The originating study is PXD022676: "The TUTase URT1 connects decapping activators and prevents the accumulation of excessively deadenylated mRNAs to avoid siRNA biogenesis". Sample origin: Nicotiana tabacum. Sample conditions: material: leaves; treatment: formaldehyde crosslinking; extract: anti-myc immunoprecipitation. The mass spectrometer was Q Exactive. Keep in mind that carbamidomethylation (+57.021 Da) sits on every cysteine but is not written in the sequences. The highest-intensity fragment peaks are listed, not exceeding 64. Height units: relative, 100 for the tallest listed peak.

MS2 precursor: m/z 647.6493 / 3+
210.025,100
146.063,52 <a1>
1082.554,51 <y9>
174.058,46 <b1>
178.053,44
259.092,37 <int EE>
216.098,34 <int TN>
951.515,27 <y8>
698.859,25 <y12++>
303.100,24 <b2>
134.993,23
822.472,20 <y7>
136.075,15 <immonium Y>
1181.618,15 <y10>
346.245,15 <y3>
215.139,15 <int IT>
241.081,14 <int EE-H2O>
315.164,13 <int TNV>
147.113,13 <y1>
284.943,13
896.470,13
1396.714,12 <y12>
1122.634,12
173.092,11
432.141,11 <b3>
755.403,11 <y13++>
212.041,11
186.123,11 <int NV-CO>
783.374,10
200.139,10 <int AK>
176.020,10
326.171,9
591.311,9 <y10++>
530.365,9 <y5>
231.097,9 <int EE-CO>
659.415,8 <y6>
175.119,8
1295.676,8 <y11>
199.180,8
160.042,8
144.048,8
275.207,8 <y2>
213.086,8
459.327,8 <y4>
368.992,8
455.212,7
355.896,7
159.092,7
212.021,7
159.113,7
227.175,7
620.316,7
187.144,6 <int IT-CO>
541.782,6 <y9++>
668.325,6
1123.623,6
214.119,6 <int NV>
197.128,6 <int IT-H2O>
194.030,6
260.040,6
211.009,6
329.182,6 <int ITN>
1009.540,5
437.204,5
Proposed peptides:
- (+42.01)-MEEITNVMEYEAIAKK	99%
Elemental formula: C84H137N19O29S2; Precursor mass error: -0.5 ppm; Share of listed intensity explained: 59%; Precursor neutral mass: 1939.926 Da